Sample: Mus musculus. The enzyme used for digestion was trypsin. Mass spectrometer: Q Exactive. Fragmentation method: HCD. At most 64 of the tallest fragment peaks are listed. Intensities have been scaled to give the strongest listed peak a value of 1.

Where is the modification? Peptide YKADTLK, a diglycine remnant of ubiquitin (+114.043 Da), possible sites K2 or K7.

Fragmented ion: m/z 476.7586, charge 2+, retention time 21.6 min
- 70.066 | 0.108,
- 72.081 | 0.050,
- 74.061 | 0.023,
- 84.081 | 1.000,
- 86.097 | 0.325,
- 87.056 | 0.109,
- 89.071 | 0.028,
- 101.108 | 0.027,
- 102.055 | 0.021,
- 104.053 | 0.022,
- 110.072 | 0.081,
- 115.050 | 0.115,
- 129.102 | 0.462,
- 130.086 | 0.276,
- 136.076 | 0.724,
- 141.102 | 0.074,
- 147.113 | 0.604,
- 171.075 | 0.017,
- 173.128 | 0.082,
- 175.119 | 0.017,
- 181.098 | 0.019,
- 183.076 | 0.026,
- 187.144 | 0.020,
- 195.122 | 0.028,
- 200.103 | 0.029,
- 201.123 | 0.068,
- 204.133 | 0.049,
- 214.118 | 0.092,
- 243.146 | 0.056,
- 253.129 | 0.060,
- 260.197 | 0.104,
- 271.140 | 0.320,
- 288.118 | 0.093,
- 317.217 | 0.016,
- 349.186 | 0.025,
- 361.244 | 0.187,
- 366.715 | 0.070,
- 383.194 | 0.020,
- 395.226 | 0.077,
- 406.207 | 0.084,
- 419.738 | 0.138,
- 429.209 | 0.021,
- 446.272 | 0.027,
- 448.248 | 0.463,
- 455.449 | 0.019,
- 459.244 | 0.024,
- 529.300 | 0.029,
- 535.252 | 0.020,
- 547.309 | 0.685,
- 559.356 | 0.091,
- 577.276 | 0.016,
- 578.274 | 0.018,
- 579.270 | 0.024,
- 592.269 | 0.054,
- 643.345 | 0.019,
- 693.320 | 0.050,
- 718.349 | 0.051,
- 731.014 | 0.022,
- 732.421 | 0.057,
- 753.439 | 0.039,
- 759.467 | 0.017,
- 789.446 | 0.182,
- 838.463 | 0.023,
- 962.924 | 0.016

The modification is located at K2, i.e. YK(gg)ADTLK. On the basis of y1 at 147.113, y3 at 361.244 and y5 at 547.309, the site that fits is K2, not K7.

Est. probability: 98%
Labelled peaks:
74.06  T immonium
84.08  K-NH3 immonium
86.10  L/I immonium
101.11  K immonium
129.10  y1-H2O
130.09  y1-NH3
136.08  Y immonium
147.11  y1
260.20  y2
288.12  internal ADT
361.24  y3
395.23  y6(2+)
406.21  b2
429.21  internal K(gg)AD
529.30  y5-H2O
547.31  y5
592.27  b4
693.32  b5
789.45  y6